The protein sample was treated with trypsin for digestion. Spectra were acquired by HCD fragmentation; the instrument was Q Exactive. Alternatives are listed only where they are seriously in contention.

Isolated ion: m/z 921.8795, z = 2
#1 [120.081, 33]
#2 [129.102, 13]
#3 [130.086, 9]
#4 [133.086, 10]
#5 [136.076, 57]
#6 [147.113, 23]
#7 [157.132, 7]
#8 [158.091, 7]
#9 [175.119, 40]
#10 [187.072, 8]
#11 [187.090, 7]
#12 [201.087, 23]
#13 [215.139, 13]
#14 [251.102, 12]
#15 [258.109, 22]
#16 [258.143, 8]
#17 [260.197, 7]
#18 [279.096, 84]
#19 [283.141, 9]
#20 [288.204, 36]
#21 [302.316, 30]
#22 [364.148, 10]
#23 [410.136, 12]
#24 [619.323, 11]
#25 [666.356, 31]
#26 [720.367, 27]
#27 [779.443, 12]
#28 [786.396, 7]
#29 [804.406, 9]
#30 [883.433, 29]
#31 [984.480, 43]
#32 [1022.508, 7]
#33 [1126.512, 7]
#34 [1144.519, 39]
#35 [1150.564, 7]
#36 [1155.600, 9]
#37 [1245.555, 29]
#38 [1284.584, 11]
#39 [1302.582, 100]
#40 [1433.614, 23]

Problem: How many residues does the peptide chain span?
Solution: Number of residues: 15.

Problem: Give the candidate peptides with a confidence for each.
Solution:
- YDMMGTC(cam)TYTMAELR | near certain, 99%

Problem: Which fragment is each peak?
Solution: 1302.582 (y11) | 279.096 (b2) | 136.076 (imm. Y) | 984.480 (y8) | 175.119 (y1) | 1144.519 (y9) | 288.204 (y2) | 1245.555 (y10) | 883.433 (y7) | 720.367 (y6) | 1433.614 (y12) | 201.087 (int. AE) | 410.136 (b3) | 251.102 (a2) | 619.323 (y5) | 1284.584 (y11-H2O) | 1126.512 (y9-H2O) | 158.091 (y1-NH3)

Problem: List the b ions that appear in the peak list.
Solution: b2 and b3.